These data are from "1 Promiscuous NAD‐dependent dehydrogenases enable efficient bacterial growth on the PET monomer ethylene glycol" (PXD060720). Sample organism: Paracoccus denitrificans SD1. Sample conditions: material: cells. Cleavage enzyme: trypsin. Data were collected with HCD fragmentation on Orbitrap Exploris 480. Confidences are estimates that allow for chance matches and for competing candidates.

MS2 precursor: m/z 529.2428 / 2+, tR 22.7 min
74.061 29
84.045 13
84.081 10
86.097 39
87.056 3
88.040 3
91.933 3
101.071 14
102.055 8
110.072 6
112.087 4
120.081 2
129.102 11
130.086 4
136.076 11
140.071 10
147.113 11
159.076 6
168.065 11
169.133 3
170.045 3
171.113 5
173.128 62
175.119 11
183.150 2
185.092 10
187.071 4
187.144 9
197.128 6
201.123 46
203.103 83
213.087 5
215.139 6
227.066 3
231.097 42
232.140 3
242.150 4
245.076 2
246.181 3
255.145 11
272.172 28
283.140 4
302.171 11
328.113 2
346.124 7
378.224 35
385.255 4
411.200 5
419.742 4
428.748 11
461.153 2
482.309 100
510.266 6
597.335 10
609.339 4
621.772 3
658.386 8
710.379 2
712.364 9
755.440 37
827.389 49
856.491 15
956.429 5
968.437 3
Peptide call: TEDDDPIPR (99%)
Chemical formula: C43H68N12O19
Calculated mass: 1056.4724 Da
Precursor mass error: -1.2 ppm
Share of listed intensity explained: 53%
Order taken from the database: none
Assigned peaks:
- 74.061: a1
- 84.045: imm. E-H2O
- 86.097: imm. L/I
- 88.040: imm. D
- 102.055: imm. E
- 112.087: imm. R-NH3
- 175.119: y1
- 203.103: a2
- 213.087: b2-H2O
- 227.066: int. ED-H2O
- 231.097: b2
- 245.076: int. ED
- 255.145: y2-NH3
- 272.172: y2
- 328.113: b3-H2O
- 346.124: b3
- 385.255: y3
- 461.153: b4
- 482.309: y4
- 597.335: y5
- 712.364: y6
- 827.389: y7
- 956.429: y8
Apparently also in the isolation window: SITPGQQVVK (2+, m/z 528.81): y1 147.113, b2 201.123, y2 246.181, b3 302.171, y6 658.386, y7 755.440, y8 856.491